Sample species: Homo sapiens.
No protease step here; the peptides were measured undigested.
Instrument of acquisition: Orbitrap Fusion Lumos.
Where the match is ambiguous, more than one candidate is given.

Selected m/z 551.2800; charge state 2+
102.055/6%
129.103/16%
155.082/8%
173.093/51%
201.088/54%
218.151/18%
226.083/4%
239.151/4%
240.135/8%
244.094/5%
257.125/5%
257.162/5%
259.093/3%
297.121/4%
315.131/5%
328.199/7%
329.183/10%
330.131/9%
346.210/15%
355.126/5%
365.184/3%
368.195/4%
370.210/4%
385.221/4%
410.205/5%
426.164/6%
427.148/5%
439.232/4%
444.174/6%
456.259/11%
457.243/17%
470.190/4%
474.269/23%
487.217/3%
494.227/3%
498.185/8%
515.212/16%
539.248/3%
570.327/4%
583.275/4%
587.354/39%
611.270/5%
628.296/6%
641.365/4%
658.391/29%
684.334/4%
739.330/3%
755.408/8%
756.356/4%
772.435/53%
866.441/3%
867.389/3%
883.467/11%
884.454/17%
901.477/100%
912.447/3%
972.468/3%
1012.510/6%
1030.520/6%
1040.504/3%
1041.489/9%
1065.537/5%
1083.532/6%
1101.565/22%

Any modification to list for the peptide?
No, nothing to report.

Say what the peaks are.
102.055 -> immonium E, 173.093 -> a2, 201.088 -> b2, 218.151 -> y2, 226.083 -> internal EN-H2O, 244.094 -> internal EN, 257.125 -> internal QQ, 257.162 -> internal QK, 259.093 -> internal EE, 297.121 -> internal ENA-H2O, 315.131 -> internal ENA, 328.199 -> y3-H2O, 329.183 -> y3-NH3, 330.131 -> b3, 346.210 -> y3, 370.210 -> internal LQQ, 385.221 -> internal QQK, 426.164 -> b4-H2O, 427.148 -> b4-NH3, 444.174 -> b4, 456.259 -> y4-H2O, 457.243 -> y4-NH3, 474.269 -> y4, 487.217 -> a5, 498.185 -> b5-NH3, 515.212 -> b5, 570.327 -> y5-NH3, 587.354 -> y5, 611.270 -> b6-NH3, 628.296 -> b6, 641.365 -> y6-NH3, 658.391 -> y6, 739.330 -> b7-NH3, 755.408 -> y7-NH3, 756.356 -> b7, 772.435 -> y7, 867.389 -> b8-NH3, 883.467 -> y8-H2O, 884.454 -> y8-NH3, 901.477 -> y8, 1012.510 -> b9, 1030.520 -> y9, 1101.565 -> parent

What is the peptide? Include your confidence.
AEENALQQKA
How sure: 0.99